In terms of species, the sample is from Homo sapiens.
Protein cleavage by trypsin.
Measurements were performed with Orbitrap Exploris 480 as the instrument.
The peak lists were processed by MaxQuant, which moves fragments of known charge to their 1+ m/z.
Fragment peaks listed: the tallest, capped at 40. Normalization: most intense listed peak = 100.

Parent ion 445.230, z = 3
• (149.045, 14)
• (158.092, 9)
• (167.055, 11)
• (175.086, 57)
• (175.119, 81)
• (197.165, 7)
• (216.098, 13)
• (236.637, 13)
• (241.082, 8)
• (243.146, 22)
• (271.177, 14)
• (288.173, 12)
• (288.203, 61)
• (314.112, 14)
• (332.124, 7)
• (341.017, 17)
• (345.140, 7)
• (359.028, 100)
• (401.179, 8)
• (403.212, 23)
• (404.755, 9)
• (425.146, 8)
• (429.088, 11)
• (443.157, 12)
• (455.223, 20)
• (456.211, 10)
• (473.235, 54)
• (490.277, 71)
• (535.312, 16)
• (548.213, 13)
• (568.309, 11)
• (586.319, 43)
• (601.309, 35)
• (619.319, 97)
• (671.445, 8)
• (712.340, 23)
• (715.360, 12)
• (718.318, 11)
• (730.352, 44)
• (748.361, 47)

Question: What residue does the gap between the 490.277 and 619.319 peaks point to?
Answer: Delta = 129.042; match: glutamate (E) (residue mass 129.043).

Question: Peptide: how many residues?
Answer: Its length is 10 residues.

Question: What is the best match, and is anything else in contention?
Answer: KNTELEEW[Oxidation]LR
Estimated probability: 90%

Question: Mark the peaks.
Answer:
m/z 158.092: y1-NH3+
m/z 175.119: y1+
m/z 216.098: int. NT
m/z 243.146: b2+
m/z 271.177: y2-NH3+
m/z 288.203: y2+
m/z 314.112: int. EW[Oxidation]-H2O
m/z 332.124: int. EW[Oxidation]
m/z 345.140: int. NTE
m/z 455.223: b4-H2O+
m/z 456.211: b4-NH3+
m/z 473.235: b4+
m/z 490.277: y3+
m/z 568.309: b5-H2O+
m/z 586.319: b5+
m/z 601.309: y4-H2O+
m/z 619.319: y4+
m/z 715.360: b6+
m/z 730.352: y5-H2O+
m/z 748.361: y5+

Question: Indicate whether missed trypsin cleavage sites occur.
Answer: The enzyme failed to cut after K1, giving a count of 1.

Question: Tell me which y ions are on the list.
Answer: y1, y2, y3, y4 and y5.

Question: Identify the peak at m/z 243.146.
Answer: m/z 243.146 is identified as b2+, representing the first 2 residues (KN), charge 1+.